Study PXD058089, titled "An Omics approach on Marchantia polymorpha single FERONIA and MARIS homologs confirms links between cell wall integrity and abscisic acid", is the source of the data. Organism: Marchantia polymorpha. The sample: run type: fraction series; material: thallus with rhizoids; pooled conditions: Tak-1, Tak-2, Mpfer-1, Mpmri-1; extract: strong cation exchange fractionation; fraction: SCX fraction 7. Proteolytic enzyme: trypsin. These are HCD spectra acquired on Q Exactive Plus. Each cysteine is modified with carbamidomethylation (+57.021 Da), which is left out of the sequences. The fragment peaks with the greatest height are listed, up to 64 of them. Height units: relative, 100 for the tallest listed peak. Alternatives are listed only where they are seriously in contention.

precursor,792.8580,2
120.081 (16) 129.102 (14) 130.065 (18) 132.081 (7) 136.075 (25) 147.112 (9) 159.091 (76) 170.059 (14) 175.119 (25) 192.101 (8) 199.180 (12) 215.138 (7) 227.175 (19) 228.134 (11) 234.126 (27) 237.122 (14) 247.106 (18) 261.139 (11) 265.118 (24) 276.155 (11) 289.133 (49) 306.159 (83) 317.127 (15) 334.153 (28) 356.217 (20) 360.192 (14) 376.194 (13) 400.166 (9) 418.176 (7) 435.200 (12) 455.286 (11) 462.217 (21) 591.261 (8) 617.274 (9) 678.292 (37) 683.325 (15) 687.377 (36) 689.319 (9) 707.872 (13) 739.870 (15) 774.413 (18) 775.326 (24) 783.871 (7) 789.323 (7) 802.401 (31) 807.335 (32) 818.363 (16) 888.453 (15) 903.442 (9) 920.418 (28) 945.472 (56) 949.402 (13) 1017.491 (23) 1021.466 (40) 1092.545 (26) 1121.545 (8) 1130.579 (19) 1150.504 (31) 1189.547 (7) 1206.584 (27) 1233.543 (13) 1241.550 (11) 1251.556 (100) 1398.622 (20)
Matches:
- WFTETLESEGEEK (confidence 99%)
Chemical formula: C70H101N15O27; Calculated mass: 1583.6991 Da; Measured neutral mass: 1583.701 Da; Order not shown by the fragments: G10-E11
Peak assignments: y(1) (147.112), y(2) (276.155), y(4) (462.217), y(5) (591.261), y(6) (678.292), y(7) (807.335), y(8) (920.418), y(9) (1021.466), y(10) (1150.504), y(11) (1251.556), y(12) (1398.622), b(2) (334.153), b(3) (435.200), y(1)-H2O (129.102), y(7)-H2O (789.323), y(11)-H2O (1233.543), y(11)-H2O(2+) (617.274), a(2) (306.159), int(TL) (215.138), F immonium (120.081), W immonium (159.091)
Probably mixed in: LLEVLNTPSESVQR, 2+, precursor 792.93. Ions: y(1) (175.119), b(2) (227.175), b(3) (356.217), b(4) (455.286), y(7) (802.401), y(9) (1017.491), y(10) (1130.579)